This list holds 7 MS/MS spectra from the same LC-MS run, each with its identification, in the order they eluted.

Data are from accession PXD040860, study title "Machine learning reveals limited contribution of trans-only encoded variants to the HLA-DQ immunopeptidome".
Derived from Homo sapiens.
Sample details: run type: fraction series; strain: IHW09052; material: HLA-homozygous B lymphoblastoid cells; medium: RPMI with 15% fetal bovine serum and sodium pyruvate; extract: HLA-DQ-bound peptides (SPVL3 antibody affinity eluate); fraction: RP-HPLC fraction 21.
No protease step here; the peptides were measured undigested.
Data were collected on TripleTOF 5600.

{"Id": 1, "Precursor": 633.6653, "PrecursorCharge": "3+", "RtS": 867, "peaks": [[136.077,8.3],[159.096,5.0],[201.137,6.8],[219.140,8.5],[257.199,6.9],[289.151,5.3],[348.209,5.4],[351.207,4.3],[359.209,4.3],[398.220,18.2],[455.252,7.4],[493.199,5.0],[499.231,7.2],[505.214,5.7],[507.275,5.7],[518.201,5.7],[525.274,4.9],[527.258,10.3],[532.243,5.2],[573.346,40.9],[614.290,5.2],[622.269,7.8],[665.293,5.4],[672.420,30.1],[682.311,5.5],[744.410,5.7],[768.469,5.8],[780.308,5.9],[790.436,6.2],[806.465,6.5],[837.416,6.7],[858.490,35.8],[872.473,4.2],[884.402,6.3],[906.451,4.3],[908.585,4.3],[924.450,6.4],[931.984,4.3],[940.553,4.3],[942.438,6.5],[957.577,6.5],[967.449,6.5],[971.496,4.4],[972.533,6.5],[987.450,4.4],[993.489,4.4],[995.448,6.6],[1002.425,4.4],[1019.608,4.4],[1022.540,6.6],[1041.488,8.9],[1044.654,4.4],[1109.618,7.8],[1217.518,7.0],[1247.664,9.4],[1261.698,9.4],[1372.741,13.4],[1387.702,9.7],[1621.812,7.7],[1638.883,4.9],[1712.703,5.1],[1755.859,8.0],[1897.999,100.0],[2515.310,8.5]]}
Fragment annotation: 398.220 is b(3); 527.258 is b(4); 573.346 is y(6); 614.290 is b(11)++; 672.420 is y(7); 858.490 is y(8); 940.553 is y(9)-NH3; 942.438 is b(9); 957.577 is y(9); 1041.488 is b(10); 1372.741 is y(14); 1621.812 is y(16)-NH3
ID: LFHEPGSSSVWVGGRGKV
Assignment confidence: 0.90
Intensity explained: 31% | Bonds covered: 6 of 17 | Precursor neutral mass: 1897.974 Da

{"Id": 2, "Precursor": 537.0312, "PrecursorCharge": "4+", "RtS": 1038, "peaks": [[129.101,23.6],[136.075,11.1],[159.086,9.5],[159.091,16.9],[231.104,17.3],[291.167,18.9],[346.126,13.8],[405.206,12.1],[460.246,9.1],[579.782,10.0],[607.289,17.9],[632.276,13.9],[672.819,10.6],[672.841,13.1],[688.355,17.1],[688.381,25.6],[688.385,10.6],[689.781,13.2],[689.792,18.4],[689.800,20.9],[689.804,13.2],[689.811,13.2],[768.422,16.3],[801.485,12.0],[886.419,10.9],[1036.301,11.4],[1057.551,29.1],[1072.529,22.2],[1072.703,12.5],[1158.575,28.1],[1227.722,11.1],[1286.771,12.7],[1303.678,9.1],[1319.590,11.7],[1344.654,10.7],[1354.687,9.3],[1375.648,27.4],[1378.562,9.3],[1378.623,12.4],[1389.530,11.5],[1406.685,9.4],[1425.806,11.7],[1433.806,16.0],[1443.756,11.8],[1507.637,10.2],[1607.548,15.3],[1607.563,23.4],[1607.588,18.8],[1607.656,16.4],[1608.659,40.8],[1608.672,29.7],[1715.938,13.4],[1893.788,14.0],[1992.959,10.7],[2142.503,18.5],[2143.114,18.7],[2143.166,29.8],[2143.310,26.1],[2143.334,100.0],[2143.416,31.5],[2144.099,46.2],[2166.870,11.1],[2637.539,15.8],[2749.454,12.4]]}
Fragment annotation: 129.101 is y(1)-H2O; 136.075 is Y immonium; 159.091 is W immonium; 291.167 is y(3); 579.782 is y(11)++; 672.841 is y(12)++; 688.355 is b(6); 768.422 is y(7); 1158.575 is y(11); 1344.654 is y(12)
ID: YPKAEVIWTSSDHQVLSGK
Assignment confidence: 0.90
Intensity explained: 14% | Bonds covered: 5 of 18 | Precursor neutral mass: 2144.096 Da

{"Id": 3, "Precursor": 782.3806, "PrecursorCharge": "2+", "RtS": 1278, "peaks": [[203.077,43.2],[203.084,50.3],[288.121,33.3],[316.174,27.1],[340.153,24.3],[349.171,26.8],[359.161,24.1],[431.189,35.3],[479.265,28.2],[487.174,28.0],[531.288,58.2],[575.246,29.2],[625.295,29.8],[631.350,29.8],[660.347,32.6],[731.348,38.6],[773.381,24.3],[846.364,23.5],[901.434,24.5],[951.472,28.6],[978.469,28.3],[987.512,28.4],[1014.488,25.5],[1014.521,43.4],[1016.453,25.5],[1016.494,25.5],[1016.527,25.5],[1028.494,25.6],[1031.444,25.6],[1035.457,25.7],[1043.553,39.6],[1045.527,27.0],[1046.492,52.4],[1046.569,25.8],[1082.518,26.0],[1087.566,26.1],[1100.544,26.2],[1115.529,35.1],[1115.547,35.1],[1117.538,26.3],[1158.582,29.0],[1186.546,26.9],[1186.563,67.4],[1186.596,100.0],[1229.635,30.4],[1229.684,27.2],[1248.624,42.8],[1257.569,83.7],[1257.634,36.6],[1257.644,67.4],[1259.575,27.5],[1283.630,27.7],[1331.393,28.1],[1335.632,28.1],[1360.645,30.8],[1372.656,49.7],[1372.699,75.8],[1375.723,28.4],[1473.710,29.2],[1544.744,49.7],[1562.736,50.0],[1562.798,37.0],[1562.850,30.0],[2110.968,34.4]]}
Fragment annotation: 203.084 is b(2); 316.174 is b(3); 531.288 is y(5); 773.381 is p-H2O++; 1028.494 is y(10)-H2O; 1046.492 is y(10); 1117.538 is y(11); 1360.645 is b(13)
ID: MALMASLDAEKAQGQ
Assignment confidence: 0.90
Intensity explained: 13% | Bonds covered: 6 of 14 | Precursor neutral mass: 1562.747 Da

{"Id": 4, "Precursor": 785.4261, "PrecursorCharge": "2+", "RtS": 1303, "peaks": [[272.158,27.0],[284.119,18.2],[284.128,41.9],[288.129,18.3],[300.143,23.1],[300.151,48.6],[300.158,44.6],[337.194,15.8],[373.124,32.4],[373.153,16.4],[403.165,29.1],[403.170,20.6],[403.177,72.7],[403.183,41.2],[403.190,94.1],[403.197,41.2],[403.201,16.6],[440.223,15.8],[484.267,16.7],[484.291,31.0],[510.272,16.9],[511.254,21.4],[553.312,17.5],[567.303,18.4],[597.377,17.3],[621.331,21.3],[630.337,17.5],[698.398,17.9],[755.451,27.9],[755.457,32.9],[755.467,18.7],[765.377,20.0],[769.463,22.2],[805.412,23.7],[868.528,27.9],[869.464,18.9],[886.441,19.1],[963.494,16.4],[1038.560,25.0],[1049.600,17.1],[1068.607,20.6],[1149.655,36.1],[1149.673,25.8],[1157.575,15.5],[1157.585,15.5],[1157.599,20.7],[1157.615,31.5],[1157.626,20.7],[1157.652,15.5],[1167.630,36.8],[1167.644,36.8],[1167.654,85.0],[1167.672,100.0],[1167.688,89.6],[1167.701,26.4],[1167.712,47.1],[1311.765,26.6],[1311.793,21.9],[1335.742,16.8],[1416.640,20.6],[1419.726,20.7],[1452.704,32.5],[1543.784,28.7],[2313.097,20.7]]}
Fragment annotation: 272.158 is a(3); 300.158 is b(3); 403.183 is y(4); 630.337 is y(6); 869.464 is b(9); 1068.607 is b(11); 1149.655 is b(12)-H2O; 1157.615 is y(12); 1167.672 is b(12); 1335.742 is b(14)
ID: GELIGTLNAAKVPADT
Assignment confidence: 0.90
Intensity explained: 19% | Bonds covered: 7 of 15 | Precursor neutral mass: 1568.838 Da

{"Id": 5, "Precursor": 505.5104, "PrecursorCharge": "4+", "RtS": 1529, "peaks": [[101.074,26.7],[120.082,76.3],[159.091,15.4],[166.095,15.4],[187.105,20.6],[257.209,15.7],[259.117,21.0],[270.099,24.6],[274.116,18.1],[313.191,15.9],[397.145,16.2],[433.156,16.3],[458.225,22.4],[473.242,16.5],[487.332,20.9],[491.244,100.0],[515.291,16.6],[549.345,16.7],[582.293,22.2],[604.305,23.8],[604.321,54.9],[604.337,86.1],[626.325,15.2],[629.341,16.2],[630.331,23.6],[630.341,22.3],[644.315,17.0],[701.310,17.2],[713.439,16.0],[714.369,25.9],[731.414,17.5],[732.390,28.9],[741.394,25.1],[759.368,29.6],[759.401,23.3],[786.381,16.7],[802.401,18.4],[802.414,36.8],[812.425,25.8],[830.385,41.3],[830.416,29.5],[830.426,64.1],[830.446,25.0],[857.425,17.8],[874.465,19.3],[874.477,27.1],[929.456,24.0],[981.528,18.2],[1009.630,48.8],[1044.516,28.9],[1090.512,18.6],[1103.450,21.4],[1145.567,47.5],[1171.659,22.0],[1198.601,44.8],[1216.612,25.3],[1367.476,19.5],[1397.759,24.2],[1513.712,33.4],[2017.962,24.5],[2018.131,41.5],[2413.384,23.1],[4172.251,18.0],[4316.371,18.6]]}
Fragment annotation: 159.091 is W immonium; 458.225 is int(QISE); 473.242 is y(4)-H2O; 491.244 is y(4); 604.337 is y(5); 644.315 is b(12)++; 714.369 is y(6)-H2O; 732.390 is y(6); 759.368 is b(6); 830.416 is b(7); 857.425 is y(8)-NH3; 874.465 is y(8); 1044.516 is b(9); 1145.567 is b(10); 1198.601 is b(11)-H2O; 1216.612 is b(11)
ID: DLRSWTAVDTAAQISEQK
Assignment confidence: 0.90
Intensity explained: 31% | Bonds covered: 8 of 17 | Precursor neutral mass: 2018.012 Da

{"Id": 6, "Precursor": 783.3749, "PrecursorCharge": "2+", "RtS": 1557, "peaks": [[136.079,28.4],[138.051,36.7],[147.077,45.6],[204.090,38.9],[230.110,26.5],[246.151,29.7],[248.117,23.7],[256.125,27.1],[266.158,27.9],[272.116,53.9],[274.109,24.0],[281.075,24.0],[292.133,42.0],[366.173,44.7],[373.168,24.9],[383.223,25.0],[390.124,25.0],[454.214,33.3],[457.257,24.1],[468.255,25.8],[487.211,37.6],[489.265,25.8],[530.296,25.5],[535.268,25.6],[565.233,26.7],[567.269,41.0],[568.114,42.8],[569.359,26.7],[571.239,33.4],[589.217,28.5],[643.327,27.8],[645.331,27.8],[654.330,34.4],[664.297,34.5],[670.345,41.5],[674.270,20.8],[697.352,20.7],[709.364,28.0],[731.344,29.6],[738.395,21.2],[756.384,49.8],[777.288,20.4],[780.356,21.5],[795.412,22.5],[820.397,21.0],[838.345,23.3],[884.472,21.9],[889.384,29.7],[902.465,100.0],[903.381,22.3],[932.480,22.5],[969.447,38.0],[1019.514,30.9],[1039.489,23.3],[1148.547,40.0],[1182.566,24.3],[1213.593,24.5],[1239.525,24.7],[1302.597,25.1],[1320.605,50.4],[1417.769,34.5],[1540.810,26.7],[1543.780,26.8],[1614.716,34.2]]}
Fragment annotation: 147.077 is y(1); 565.233 is b(5); 645.331 is y(6); 664.297 is b(6); 902.465 is y(9); 1148.547 is b(11); 1302.597 is b(13)-H2O; 1320.605 is b(13)
ID: GTYQDVGSLNIGDVQ
Assignment confidence: 0.90
Intensity explained: 18% | Bonds covered: 6 of 14 | Precursor neutral mass: 1564.735 Da

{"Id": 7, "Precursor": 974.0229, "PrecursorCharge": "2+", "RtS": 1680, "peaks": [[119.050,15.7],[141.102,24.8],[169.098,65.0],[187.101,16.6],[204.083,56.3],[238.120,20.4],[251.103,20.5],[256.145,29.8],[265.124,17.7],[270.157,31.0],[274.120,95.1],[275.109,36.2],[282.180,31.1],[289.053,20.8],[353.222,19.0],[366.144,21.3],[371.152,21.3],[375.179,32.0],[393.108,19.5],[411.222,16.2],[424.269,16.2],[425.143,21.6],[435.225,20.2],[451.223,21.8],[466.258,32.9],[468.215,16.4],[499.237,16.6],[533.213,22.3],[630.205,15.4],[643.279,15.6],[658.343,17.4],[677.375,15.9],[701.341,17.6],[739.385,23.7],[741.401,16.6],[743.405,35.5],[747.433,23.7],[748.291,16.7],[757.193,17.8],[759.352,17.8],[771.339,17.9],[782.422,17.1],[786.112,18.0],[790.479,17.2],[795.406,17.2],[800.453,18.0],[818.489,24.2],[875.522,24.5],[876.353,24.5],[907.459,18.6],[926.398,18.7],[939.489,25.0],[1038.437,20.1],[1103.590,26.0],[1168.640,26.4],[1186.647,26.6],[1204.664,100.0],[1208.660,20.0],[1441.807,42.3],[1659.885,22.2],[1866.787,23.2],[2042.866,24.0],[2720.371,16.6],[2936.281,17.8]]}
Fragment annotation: 141.102 is a(2); 169.098 is b(2); 282.180 is int(PAL); 353.222 is int(PALA); 466.258 is b(5); 743.405 is y(8); 747.433 is b(8); 800.453 is b(9)-H2O; 818.489 is b(9); 1103.590 is b(12); 1186.647 is b(13)-H2O; 1204.664 is b(13); 1659.885 is y(18)-H2O
ID: APTPVPALAPTSTPASITPAS
Assignment confidence: 0.90
Intensity explained: 28% | Bonds covered: 6 of 20 | Precursor neutral mass: 1946.031 Da